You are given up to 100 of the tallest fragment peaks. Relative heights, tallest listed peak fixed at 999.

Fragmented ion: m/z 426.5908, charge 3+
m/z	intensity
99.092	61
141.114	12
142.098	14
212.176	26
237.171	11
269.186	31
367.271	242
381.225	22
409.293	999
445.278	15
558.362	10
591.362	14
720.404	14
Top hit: unidentified

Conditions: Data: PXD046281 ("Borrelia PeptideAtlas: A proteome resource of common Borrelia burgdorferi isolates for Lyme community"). The biological source of the sample is Borreliella burgdorferi. Conditions of this sample: run type: fraction series; strain: B31-5A4; extract: total proteome, high pH reversed-phase fractionation; fraction: fraction 5.